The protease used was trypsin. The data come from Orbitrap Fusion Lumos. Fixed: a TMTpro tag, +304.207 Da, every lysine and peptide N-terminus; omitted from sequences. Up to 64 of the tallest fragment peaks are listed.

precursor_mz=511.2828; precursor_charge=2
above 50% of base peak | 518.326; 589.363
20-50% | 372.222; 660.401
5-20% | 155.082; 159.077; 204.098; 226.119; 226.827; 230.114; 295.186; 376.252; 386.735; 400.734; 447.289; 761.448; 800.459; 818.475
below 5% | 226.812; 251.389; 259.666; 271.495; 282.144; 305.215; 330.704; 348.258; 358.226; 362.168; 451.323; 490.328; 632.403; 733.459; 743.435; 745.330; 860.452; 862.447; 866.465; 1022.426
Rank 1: AAAAATGAN
Reliability: 0.99
Mods: only the fixed ones
Chemical formula: C36[13C]7H73N11[15N]2O15
Monoisotopic mass: 1020.5525 Da
Share of listed intensity explained: 67%
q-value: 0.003
Species: Bdellovibrio bacteriovorus
Neutral mass: 1020.551 Da
Termini: one end was not made by the enzyme
Order not fixed by the main ion series: A8-N9
Peak assignments: 204.10 is y2, 362.17 is y4, 376.25 is b1, 447.29 is b2, 518.33 is b3, 589.36 is b4, 660.40 is b5, 761.45 is b6, 818.48 is b7, 743.44 is b6-H2O, 800.46 is b7-H2O, 348.26 is a1, 490.33 is a3, 632.40 is a5, 733.46 is a6, 159.08 is internal TG, 230.11 is internal ATG, 305.22 is whole tag